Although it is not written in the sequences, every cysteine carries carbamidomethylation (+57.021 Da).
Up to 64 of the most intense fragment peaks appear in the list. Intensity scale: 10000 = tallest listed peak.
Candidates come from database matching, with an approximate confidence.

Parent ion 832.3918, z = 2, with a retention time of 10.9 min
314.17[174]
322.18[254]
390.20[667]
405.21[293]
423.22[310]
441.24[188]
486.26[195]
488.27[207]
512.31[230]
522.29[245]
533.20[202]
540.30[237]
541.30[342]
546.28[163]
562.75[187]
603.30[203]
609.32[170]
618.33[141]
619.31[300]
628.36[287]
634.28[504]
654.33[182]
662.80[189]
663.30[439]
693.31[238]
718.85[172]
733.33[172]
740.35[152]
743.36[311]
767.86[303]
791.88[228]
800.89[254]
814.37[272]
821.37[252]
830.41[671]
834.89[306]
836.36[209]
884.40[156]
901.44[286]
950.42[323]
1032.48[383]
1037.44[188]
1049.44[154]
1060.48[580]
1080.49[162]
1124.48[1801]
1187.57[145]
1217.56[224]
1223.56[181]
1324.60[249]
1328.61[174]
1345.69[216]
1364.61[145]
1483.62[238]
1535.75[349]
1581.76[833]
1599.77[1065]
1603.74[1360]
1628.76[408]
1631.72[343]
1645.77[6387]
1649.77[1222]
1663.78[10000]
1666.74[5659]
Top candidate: EPITVSSEQM[+15.9949]SHFR
P(correct): 90%
Modified residues: oxidation on M10
Formula: C70H110N20O25S
Intensity explained: 38%
Cleavages seen: 9 of 13
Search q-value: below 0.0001
Protein match: Carbonic anhydrase 2 (Ca2, P00920)
Organism: Mus musculus
Measured neutral mass: 1662.769 Da
Stretches of unproven order: P2-I3, S11-R14
Marked peaks: 322.18 b3-H2O | 423.22 b4-H2O | 441.24 b4 | 512.31 a5 | 522.29 b5-H2O | 540.30 b5 | 546.28 y4 | 562.75 y9++ | 609.32 b6-H2O | 662.80 y11++ | 693.31 y5 | 767.86 y13++ | 821.37 y6 | 950.42 y7 | 1037.44 y8 | 1060.48 y9-CH4SO | 1124.48 y9 | 1223.56 y10 | 1324.60 y11 | 1663.78 p

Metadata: This sample is of Mus musculus origin. Brain tissue sonicated in urea/SDS lysis buffer, lipid and nucleic acid removal, pre-clearing, enrichment of azide-labelled proteins on DBCO agarose beads, digestion, desalting; nanoElute C18 25 cm, 32 min gradient, timsTOF Pro DDA-PASEF. The sample: extract: BONCAT-labelled protein enrichment (DBCO beads). Enzyme used for proteolysis: trypsin. Mass spectrometer used: timsTOF Pro.